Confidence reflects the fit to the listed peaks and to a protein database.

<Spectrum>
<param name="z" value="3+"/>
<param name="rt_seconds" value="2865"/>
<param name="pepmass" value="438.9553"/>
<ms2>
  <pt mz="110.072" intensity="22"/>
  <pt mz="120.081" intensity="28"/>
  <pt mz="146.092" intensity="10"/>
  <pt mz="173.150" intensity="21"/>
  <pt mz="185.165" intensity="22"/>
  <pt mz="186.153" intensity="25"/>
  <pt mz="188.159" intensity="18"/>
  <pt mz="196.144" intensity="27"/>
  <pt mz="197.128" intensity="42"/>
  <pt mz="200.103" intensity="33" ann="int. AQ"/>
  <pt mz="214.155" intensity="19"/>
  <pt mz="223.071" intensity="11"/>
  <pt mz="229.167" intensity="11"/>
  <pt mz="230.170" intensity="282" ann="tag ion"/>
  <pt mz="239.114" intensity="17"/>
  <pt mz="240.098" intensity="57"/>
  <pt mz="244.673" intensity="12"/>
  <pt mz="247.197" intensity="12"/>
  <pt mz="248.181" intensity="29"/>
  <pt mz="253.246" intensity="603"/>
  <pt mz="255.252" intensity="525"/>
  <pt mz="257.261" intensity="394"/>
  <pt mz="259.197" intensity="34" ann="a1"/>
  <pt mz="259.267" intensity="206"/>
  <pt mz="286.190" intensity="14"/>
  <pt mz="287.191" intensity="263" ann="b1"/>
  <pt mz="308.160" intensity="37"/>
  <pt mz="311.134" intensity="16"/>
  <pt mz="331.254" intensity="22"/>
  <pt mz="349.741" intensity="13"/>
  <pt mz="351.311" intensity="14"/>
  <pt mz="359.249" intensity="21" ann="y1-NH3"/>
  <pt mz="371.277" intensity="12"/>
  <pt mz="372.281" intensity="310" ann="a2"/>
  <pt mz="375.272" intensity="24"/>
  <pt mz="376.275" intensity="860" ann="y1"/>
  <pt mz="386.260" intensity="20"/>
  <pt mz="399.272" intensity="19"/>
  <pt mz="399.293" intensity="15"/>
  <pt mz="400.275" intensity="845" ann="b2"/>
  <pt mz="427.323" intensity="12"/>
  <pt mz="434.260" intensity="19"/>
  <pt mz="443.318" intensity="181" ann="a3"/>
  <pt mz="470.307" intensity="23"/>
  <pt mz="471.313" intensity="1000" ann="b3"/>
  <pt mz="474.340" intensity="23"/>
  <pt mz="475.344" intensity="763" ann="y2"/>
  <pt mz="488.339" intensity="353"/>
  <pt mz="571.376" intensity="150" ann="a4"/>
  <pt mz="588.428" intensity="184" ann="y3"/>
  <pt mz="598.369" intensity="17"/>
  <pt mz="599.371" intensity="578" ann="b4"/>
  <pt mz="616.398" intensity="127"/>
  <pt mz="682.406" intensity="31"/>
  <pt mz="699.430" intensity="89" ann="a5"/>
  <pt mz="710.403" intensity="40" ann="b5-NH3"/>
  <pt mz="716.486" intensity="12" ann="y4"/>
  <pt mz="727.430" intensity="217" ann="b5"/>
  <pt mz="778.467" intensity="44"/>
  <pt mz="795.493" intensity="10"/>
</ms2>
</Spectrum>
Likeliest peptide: [TMT6plex]-GLAQQLVK[TMT6plex] (confident)
Monoisotopic mass: 1313.8437 Da; Precursor error: +0.3 ppm; Bonds covered: 7 of 7; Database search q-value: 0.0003; From protein: NADPH-dependent aldehyde reductase 1 (KIW84_040221, A0A9D4X4R2); Location: 210-217; Stretches of unproven order: none

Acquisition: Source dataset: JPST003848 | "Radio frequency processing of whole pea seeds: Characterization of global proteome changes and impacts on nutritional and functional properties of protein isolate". The sample analysed here came from Lathyrus oleraceus subsp. oleraceus. Recorded for this sample: material: seed protein isolate. Digest: trypsin. Mass spectrometer: Q Exactive.